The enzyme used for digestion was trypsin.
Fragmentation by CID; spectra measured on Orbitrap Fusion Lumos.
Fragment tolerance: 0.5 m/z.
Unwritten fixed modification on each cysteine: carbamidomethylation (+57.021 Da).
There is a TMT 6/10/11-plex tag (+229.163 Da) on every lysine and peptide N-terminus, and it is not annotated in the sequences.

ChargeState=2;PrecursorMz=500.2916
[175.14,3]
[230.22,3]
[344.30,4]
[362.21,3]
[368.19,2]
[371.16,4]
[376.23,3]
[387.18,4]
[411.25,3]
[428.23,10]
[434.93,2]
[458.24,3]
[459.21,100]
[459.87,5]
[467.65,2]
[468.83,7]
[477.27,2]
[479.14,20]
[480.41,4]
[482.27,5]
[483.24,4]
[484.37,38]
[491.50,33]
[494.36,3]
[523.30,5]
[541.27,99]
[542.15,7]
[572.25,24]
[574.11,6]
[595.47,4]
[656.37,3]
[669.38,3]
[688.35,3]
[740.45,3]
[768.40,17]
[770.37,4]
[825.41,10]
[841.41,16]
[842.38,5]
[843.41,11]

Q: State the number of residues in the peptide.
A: 7 residues long.

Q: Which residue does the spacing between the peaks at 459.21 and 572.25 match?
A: Gap: 113.04 | Match: leucine or isoleucine (L/I) | Residue mass: 113.08

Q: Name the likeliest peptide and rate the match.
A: NDLPVGR, near certain, 99%

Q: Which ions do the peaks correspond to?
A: 175.14 is y1; 344.30 is b1; 411.25 is y4-NH3; 428.23 is y4; 459.21 is b2; 491.50 is parent-H2O++; 523.30 is y5-H2O; 541.27 is y5; 542.15 is y5 iso1; 572.25 is b3; 656.37 is y6; 669.38 is b4; 740.45 is a5; 768.40 is b5; 825.41 is b6

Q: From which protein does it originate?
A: Peroxiredoxin-1 (Prdx1, Q63716), residues 145 to 151 (shared; other genes: 6).

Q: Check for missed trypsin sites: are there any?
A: Missed sites: 0.